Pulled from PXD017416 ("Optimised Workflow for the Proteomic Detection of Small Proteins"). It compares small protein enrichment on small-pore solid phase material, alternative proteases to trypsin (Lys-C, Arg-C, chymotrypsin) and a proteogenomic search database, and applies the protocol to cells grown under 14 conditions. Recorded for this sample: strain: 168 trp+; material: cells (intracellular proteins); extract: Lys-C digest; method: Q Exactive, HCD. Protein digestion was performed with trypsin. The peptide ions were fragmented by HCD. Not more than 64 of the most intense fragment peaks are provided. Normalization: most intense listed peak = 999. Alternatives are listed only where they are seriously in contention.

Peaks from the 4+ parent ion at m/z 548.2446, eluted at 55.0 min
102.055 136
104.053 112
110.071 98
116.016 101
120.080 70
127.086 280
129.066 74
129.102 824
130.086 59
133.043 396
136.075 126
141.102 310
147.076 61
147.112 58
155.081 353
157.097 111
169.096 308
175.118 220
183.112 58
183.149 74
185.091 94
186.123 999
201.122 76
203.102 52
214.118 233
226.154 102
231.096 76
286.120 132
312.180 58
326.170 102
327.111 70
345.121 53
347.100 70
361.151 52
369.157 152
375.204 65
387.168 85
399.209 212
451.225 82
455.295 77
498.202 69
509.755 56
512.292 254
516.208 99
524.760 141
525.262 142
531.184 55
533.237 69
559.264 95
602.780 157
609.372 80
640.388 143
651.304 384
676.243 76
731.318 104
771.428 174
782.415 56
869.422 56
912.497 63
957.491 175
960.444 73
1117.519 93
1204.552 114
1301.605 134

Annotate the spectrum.
175.118	y1 +R
312.180	y2 +H
399.209	y3 +S
512.292	y4 +L
640.388	y5 +K
771.428	y6 +M
957.491	y8 +GE
1117.519	y9 +C(+57.02)
559.264	y9^2
1204.552	y10 +S
602.780	y10^2
1301.605	y11 +P
651.304	y11^2
731.318	y12^2 +C(+57.02)
214.118	b2 +NV
186.123	a2
286.120	PGM internal
327.111	C(+57.02)PS-18 internal
345.121	C(+57.02)PS internal
347.100	C(+57.02)GE internal
387.168	PGMT internal
516.208	PGMTE internal
531.184	PSC(+57.02)GE internal
676.243	PGMTEC(+57.02) internal
102.055	imm. E
104.053	imm. M
110.071	imm. H
133.043	imm. C(cam)

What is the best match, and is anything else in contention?
NVPGMTEC(+57.02)PSC(+57.02)GEMKLSHR, very high

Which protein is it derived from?
Large ribosomal subunit protein bL32 (rpmF, O34687), residues 23 to 41.

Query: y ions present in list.
y1, y2, y3, y4, y5, y6, y8, y9, y10, y11 and y12.

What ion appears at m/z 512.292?
The ion observed at m/z 512.292 is y4. It represents the last 4 residues (LSHR), charge 1+.

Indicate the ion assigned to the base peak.
That peak, m/z 186.123, is a2: the first 2 residues (NV), charge 1+, minus CO.